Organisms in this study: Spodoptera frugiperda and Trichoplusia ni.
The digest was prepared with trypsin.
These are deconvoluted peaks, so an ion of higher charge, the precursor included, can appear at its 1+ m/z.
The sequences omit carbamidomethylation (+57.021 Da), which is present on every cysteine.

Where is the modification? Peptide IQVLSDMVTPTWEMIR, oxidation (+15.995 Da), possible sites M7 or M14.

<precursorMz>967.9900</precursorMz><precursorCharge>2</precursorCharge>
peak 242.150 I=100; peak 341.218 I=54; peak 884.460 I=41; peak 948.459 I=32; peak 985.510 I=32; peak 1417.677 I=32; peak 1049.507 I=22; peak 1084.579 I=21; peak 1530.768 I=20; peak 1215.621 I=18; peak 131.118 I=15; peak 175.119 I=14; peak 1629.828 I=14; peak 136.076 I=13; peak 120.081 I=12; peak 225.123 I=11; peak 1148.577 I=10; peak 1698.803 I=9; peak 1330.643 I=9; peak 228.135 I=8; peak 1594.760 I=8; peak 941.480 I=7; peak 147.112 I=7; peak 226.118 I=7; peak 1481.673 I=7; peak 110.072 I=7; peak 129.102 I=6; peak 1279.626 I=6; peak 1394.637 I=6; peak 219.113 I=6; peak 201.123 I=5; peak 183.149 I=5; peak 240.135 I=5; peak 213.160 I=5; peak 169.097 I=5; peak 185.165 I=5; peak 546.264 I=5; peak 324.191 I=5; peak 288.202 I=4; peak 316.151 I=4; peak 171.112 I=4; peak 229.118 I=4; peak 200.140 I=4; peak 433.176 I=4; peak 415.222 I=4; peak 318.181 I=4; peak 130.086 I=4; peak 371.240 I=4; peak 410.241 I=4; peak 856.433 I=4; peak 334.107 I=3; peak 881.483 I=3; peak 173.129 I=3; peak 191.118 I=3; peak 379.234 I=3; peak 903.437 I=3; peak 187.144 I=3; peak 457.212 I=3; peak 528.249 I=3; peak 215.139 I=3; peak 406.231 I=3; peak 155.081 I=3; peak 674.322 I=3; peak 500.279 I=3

Modification at M14 explains y7 at 948.459, y8 at 1049.507 and b10 at 1084.579; modification at M7 does not. The site is M14, that is, IQVLSDMVTPTWEM(ox)IR.

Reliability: very strong
Interpreted peaks: 173.129: internal-LS-CO, 175.119: y1, 185.165: internal-VL-CO, 200.140: internal-QV-CO, 201.123: internal-LS, 213.160: internal-VL, 225.123: b2-NH3, 228.135: internal-QV, 242.150: b2, 288.202: y2, 316.151: internal-LSD, 324.191: b3-NH3, 334.107: internal-SDM, 341.218: b3, 371.240: y3-CH4SO, 415.222: internal-VLSD, 433.176: internal-SDMV, 500.279: y4-CH4SO, 884.460: y7-CH4SO, 948.459: y7, 985.510: y8-CH4SO, 1049.507: y8, 1084.579: b10, 1148.577: y9, 1215.621: y10-CH4SO, 1279.626: y10, 1330.643: y11-CH4SO, 1394.637: y11, 1417.677: y12-CH4SO, 1481.673: y12, 1530.768: y13-CH4SO, 1594.760: y13, 1629.828: y14-CH4SO